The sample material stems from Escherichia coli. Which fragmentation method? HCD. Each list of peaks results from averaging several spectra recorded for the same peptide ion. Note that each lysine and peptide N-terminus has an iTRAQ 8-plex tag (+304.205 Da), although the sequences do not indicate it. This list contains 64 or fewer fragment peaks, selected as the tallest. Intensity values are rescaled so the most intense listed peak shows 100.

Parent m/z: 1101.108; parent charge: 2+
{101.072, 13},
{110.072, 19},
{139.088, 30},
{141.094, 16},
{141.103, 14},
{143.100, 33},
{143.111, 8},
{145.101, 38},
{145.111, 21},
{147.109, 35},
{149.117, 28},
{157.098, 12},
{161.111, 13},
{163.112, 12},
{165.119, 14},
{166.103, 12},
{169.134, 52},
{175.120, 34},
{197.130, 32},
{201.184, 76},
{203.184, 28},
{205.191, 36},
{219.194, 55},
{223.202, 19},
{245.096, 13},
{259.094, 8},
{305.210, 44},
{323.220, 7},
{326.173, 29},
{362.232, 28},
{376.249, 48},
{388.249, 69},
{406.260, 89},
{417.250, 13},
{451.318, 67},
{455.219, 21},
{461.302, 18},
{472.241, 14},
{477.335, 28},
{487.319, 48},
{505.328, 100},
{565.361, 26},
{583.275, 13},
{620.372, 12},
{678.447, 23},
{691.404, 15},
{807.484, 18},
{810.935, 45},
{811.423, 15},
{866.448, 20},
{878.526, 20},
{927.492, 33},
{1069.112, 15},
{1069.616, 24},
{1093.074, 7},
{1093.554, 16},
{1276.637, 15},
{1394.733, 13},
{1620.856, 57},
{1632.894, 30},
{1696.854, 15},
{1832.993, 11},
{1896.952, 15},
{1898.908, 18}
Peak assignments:
ion	m/z
y1 +K	451.318
y2 +N	565.361
y3 +L	678.447
y4 +E	807.484
y5 +A	878.526
b1 +T	406.260
b2 +V	505.328
b10	1394.733
y12-CH4SO	1632.894
b2-H2O	487.319
a2	477.335
precursor-CH4SO++	1069.112
intact tag	305.210
precursor-CH4SO++ 13C	1069.616
Peptide matches: {"TVPM(+15.99)FNEALAELNK": "very high"}
Formula: C84[13C]14H161N23[15N]2O29S
Theoretical neutral mass: 2200.2023 Da
Share of listed intensity explained: 31%